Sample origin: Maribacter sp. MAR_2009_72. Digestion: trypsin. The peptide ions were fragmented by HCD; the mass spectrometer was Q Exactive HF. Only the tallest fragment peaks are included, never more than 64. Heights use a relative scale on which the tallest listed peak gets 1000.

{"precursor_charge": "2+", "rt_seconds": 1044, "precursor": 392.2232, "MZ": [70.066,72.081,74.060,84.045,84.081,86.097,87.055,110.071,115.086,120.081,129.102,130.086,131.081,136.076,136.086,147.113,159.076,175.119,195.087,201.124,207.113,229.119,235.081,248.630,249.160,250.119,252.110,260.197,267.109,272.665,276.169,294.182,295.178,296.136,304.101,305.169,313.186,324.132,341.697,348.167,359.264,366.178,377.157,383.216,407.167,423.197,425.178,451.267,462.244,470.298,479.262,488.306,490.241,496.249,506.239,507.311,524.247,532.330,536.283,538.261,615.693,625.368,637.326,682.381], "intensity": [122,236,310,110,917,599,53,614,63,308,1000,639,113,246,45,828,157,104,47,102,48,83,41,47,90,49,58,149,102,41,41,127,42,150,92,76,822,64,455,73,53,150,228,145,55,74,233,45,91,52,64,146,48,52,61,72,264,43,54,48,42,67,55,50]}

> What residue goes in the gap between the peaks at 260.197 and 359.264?
A difference of 99.067 is observed; it matches valine (V), residue mass 99.068.

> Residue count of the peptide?
The peptide has 7 residues.

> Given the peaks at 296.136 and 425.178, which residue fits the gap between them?
The residue matching the gap of 129.042 is glutamate (E), residue mass 129.043.

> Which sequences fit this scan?
TGHEVLK (prob. 0.99)

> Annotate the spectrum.
imm V = 72.08; a1 = 74.06; imm E-H2O = 84.05; imm K-NH3 = 84.08; imm L/I = 86.10; imm H = 110.07; y1-H2O = 129.10; y1-NH3 = 130.09; a2 = 131.08; y1 = 147.11; b2 = 159.08; internal-GH = 195.09; internal-EV-CO = 201.12; internal-EV = 229.12; y2 = 260.20; internal-HE = 267.11; b3 = 296.14; y5++ = 313.19; internal-GHE = 324.13; y6++ = 341.70; internal-HEV-H2O = 348.17; y3 = 359.26; internal-HEV = 366.18; precursor-H2O++ = 383.22; b4-H2O = 407.17; internal-GHEV = 423.20; b4 = 425.18; y4-H2O = 470.30; internal-HEVL = 479.26; y4 = 488.31; a5 = 496.25; b5-H2O = 506.24; b5 = 524.25; y5 = 625.37; b6 = 637.33; y6 = 682.38

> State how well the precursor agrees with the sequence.
The calculated m/z equals 392.2216; accordingly, the error equals +4.1 ppm.